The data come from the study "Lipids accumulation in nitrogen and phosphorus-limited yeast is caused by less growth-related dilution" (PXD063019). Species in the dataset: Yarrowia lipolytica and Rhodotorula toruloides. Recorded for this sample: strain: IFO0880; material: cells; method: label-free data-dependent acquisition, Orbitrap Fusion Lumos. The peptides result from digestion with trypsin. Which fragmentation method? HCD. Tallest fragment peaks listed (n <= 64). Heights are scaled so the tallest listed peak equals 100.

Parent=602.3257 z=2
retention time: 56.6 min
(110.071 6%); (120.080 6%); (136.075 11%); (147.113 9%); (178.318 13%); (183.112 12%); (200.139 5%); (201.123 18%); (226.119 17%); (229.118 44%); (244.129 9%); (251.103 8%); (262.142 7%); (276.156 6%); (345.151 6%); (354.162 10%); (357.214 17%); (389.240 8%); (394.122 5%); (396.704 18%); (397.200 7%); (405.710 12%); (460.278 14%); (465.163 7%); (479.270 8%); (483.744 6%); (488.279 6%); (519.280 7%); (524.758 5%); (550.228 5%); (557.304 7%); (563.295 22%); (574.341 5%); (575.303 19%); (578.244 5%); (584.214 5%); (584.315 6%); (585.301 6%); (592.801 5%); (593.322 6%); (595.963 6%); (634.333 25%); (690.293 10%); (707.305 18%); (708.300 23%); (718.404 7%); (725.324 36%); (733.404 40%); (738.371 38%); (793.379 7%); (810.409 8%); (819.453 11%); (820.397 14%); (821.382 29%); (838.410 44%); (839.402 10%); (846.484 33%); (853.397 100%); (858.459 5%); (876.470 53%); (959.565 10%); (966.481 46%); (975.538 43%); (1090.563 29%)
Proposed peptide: IDVGTETLIDK, probability 0.99
Calculated mass: 1202.6394 Da | Mass error: -2.1 ppm | Intensity explained: 26%
Assigned peaks:
147.113,y1
262.142,y2
718.404,y6
819.453,y7
876.470,y8
975.538,y9
488.279,y9(2+)
1090.563,y10
229.118,b2
244.129,y2-H2O
357.214,y3-H2O
858.459,y8-H2O
479.270,y9-H2O(2+)
201.123,a2
593.322,precursor-H2O(2+)